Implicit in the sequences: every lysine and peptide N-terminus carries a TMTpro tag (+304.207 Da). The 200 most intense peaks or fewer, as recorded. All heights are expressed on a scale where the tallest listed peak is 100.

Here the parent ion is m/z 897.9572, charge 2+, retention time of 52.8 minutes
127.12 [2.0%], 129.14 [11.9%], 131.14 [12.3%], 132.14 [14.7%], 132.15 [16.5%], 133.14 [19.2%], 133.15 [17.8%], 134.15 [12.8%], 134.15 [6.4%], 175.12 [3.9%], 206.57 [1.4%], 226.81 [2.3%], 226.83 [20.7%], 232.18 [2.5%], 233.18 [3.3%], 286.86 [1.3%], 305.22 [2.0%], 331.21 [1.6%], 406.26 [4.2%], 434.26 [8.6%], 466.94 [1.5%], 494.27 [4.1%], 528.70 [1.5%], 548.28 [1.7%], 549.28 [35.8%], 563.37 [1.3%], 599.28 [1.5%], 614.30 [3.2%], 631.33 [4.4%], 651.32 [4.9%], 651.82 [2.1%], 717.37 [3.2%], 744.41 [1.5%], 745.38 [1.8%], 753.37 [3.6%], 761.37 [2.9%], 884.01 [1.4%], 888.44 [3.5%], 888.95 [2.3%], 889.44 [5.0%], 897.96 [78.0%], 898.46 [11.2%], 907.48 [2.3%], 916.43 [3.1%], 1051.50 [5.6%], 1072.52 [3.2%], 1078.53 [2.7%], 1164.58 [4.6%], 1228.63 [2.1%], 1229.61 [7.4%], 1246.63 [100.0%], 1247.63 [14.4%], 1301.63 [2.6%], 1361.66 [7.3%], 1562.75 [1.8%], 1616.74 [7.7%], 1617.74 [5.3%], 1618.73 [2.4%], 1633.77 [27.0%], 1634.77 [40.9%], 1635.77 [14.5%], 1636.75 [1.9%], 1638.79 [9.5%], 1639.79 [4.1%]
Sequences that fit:
1. EDPAGNYIHYGVR | 99%
PTMs: only the fixed ones
Theoretical neutral mass: 1793.9021 Da
Intensity explained: 72%
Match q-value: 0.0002
Precursor neutral mass: 1793.900 Da
Order not fixed by the main ion series: P3-A4, G5-N6
Annotated peaks:
175.12	y1
331.21	y3
494.27	y4
631.33	y5
744.41	y6
907.48	y7
1078.53	y9
1246.63	y11
1361.66	y12
434.26	b1
549.28	b2
717.37	b4
888.44	b6
1051.50	b7
1164.58	b8
651.32	b9²⁺
761.37	b11²⁺
614.30	y5-NH3
1229.61	y11-NH3
406.26	a1
889.44	p-NH3²⁺
897.96	p²⁺
305.22	tag ion
127.12	reporter ion
129.14	reporter ion
131.14	reporter ion
132.14	reporter ion
132.15	reporter ion
133.14	reporter ion
133.15	reporter ion
134.15	reporter ion
134.15	reporter ion
651.82	b9²⁺ 13C
898.46	p²⁺ 13C
1247.63	y11 13C

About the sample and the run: Proteins were cut into peptides with trypsin. Mass spectrometer used: Orbitrap Fusion Lumos.